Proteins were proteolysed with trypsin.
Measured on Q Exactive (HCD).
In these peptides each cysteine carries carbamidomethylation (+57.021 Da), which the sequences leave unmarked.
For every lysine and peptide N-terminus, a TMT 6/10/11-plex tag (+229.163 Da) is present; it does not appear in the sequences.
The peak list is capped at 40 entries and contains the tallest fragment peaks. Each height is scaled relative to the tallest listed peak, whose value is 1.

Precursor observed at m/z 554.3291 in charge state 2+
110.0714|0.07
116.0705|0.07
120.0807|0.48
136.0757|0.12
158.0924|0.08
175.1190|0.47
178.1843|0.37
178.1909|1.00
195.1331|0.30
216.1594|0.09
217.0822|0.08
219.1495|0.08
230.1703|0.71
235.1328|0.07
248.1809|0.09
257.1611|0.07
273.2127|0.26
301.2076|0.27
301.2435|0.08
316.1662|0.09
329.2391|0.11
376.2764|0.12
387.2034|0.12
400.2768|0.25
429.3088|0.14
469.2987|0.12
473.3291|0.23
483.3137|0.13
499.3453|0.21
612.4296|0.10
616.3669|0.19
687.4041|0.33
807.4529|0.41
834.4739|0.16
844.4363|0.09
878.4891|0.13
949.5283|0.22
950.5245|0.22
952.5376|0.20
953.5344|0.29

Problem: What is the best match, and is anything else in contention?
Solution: APAFAFVR
Certainty: very strong, 99%

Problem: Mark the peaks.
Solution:
m/z 175.1190: y1
m/z 807.4529: y7
m/z 301.2076: b1
m/z 469.2987: b3
m/z 616.3669: b4
m/z 687.4041: b5
m/z 834.4739: b6
m/z 158.0924: y1-NH3
m/z 257.1611: y2-NH3
m/z 273.2127: a1
m/z 316.1662: internal-PAF
m/z 387.2034: internal-PAFA
m/z 120.0807: imm. F
m/z 230.1703: intact tag

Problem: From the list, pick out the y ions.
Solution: y1 and y7.

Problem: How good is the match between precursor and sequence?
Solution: Error -0.3 ppm vs. calculated m/z 554.3293.